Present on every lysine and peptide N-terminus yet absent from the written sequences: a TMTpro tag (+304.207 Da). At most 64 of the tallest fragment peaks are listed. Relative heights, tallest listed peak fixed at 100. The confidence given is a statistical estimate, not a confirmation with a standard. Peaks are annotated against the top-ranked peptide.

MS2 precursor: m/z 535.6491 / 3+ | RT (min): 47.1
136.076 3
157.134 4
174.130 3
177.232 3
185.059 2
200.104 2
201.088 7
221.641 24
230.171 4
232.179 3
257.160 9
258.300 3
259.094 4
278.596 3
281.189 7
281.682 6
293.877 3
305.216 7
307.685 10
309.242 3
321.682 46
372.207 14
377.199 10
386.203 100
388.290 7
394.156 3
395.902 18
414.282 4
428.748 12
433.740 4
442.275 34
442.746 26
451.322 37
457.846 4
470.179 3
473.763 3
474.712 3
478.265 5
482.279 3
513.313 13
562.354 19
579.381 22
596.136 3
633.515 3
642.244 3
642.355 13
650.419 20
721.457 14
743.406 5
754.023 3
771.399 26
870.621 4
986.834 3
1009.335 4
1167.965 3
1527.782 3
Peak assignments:
- 451.322: y1
- 579.381: y2
- 650.419: y3
- 721.457: y4
- 442.275: b1
- 221.641: b1++
- 513.313: b2
- 257.160: b2++
- 642.355: b3
- 321.682: b3++
- 771.399: b4
- 386.203: b4++
- 442.746: b5++
- 478.265: b6++
- 562.354: y2-NH3
- 281.682: y2-NH3++
- 377.199: b4-H2O++
- 433.740: b5-H2O++
- 414.282: a1
- 743.406: a4
- 200.104: internal AQ
- 201.088: internal AE
- 259.094: internal EE
- 305.216: whole tag
Leading candidate: HAEELAAQK
Reliability: 0.99
Competing matches: none
PTMs: only the fixed ones
Theoretical neutral mass: 1603.9179 Da
Mass error: +4.7 ppm
Matched intensity: 75%
Bonds covered: 8 of 8
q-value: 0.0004
Protein match: Cyclin-T1 (Ccnt1, Q9QWV9)
Location: 396-404
Organism: Mus musculus
Order not shown by the fragments: none

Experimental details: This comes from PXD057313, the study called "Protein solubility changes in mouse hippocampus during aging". organism=Mus musculus. Proteolysis: trypsin. For these measurements the instrument was Orbitrap Exploris 480 and fragmentation was done by HCD.